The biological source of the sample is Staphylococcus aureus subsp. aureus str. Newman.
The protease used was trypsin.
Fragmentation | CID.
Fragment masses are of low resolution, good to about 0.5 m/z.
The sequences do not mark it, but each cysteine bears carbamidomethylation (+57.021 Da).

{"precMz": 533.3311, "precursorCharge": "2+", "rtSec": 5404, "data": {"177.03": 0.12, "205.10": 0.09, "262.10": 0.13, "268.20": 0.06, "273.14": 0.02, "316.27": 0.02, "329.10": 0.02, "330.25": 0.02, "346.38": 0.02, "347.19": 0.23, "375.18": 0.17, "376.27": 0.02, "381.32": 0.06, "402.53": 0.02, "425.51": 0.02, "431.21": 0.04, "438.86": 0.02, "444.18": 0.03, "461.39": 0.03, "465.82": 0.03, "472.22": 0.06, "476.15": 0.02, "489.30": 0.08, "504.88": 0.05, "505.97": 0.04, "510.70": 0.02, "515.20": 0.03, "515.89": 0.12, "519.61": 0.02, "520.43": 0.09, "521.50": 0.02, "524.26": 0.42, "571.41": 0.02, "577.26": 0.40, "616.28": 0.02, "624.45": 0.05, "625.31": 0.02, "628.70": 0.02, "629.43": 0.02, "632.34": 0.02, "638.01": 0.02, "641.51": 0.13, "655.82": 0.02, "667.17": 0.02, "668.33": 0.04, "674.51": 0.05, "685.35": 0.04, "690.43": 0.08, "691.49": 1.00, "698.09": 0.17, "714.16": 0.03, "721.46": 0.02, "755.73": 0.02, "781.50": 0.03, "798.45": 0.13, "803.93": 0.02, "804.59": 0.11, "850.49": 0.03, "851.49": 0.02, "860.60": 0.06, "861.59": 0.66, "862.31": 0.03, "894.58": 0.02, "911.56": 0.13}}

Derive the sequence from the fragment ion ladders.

Precursor record: m/z 533.3311 | charge 2+ | neutral mass 1064.648 Da.

From a start of water plus a proton (19.018), the y ions read from the C-terminal end:
y 268.20: +249.18 = a gap that this step does not resolve
y 381.32: +113.12 = L/I
y 577.26: +195.94 = perhaps P + V (order unknown)
y 691.49: +114.23 = N
y 804.59: +113.10 = L/I
y 861.59: +57.00 = G
MH+ exceeds the last y ion by 204.06, corresponding to perhaps F + G, or G + M(+15.99) (order unknown)

Reading the b ions from the N-terminus, with a proton (1.007) as the start:
b2 205.10: +204.09 = perhaps F + G, or G + M(+15.99) (order unknown)
b3 262.10: +57.00 = G
b4 375.18: +113.08 = L/I
b5 489.30: +114.12 = N
b7 685.35: +196.05 = perhaps P + V (order unknown)
b8 798.45: +113.10 = L/I
b9 911.56: +113.11 = L/I
Difference between MH+ less water and the last b ion: 136.08 = a gap that this step does not resolve

The steps fix (204.09 Da)GLN(196.05 Da)LL(136.08 Da), where a mass stands for residues that they leave open. L stands for leucine or isoleucine, which have the same mass.

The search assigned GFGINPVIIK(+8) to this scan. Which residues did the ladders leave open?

204.09 = GF (calculated 204.090)
196.05 = PV (calculated 196.121)
136.08 = K(+8) (calculated 136.109)
Peptide mass: 1064.647 Da (calculated).

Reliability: very strong, 99%
Fragment ions: {"y2 +IK(+8)": 268.20, "y3 +I": 381.32, "y5 +PV": 577.26, "y6 +N": 691.49, "y7 +I": 804.59, "y8 +G": 861.59, "y9++ +F": 504.88, "b2 +GF": 205.10, "b3 +G": 262.10, "b4 +I": 375.18, "b5 +N": 489.30, "b7 +PV": 685.35, "b8 +I": 798.45, "b9 +I": 911.56, "y6-NH3": 674.51, "b5-NH3": 472.22, "b7-NH3": 668.33, "b8-NH3": 781.50, "b9-NH3": 894.58, "a2": 177.03, "a4": 347.19, "parent-H2O++": 524.26, "b4 isotope": 376.27}